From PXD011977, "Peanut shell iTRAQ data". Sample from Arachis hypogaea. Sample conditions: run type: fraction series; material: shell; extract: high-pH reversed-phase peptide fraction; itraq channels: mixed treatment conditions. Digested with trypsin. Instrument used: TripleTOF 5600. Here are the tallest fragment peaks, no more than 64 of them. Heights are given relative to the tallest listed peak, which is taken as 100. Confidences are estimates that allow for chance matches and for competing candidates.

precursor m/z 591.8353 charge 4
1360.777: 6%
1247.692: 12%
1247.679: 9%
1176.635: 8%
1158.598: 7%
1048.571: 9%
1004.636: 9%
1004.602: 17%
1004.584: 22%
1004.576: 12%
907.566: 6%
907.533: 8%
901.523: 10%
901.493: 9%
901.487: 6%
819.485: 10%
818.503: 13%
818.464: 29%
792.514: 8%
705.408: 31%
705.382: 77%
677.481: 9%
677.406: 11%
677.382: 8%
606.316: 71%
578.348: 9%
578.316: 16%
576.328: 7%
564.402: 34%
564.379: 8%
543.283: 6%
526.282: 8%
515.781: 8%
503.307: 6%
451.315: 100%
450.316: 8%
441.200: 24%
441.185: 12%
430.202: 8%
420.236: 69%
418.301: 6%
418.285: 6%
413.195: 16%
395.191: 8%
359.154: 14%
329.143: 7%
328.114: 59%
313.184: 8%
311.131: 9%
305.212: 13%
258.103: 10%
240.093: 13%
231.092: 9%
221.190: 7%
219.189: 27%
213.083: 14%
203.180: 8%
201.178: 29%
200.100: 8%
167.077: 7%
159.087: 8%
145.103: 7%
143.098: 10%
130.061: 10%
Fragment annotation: 451.315: y1 | 564.402: y2 | 677.481: y3 | 792.514: y4 | 907.533: y5 | 1004.602: y6 | 420.236: b1 | 606.316: b2 | 705.382: b3 | 818.464: b4 | 1048.571: b6 | 1176.635: b7 | 1247.679: b8 | 901.523: b5-H2O | 1158.598: b7-H2O | 578.316: a2 | 677.382: a3 | 311.131: int. EQA-H2O | 313.184: int. QAL | 328.114: int. PN[Deamidated]D | 329.143: int. EQA | 359.154: int. TEQ | 305.212: tag ion
Sequence: [iTRAQ8plex]-DWVLTEQALPN[Deamidated]DLLK[iTRAQ8plex] 95%
Formula: C94[13C]14H174N24[15N]2O32; Monoisotopic mass: 2363.3198 Da; Precursor mass error: -3.2 ppm; Explained intensity: 57%; Neutral mass: 2363.312 Da; Stretches of unproven order: T5-E6